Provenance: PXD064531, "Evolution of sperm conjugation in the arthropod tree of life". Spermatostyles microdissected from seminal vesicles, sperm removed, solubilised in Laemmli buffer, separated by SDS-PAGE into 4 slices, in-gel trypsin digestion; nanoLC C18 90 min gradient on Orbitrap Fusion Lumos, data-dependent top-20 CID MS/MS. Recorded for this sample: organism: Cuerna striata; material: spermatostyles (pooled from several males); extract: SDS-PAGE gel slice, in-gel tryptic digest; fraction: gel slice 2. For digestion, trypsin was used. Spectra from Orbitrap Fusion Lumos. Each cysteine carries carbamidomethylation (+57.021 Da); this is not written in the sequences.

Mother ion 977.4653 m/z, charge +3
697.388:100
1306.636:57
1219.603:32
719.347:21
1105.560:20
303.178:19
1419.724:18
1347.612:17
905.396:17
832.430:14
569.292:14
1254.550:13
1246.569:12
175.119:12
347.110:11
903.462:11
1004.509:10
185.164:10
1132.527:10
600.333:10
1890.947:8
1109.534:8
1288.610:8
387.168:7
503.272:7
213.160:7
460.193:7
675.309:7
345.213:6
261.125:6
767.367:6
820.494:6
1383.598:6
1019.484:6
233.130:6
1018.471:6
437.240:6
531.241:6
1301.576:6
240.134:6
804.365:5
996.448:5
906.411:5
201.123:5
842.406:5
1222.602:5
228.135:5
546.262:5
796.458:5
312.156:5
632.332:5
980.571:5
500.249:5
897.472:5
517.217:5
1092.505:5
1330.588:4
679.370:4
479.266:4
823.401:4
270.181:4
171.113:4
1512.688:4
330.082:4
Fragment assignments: 1306.636 [b12-NH3]; 303.178 [y2]; 1347.612 [y11]; 905.396 [y7]; 1246.569 [y10]; 175.119 [y1]; 1132.527 [y9]; 1109.534 [b10]; 675.309 [y5]; 767.367 [b7]; 1018.471 [y8]; 804.365 [y13 2+]; 201.123 [b2]; 1222.602 [b11]; 546.262 [y4]; 1092.505 [b10-NH3]; 1330.588 [y11-NH3]
Proposed peptide: ISSVQHDLDNLTM(ox)ITNNLTEEQDQR
Reliability: high
Calculated monoisotopic mass: 2929.3723 Da; Error: +0.6 ppm; Matched intensity: 30%; Bond coverage: 14 of 24; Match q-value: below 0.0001; Protein match: DUF4795 domain-containing protein (g.27942, A0A1B6GVF0); Protein positions: 251-275; Observed mass: 2929.374 Da; Residues whose order the peaks leave open: I1-S2, S3-D7, L8-N10, M13-I14, T19-E20, Q22-D23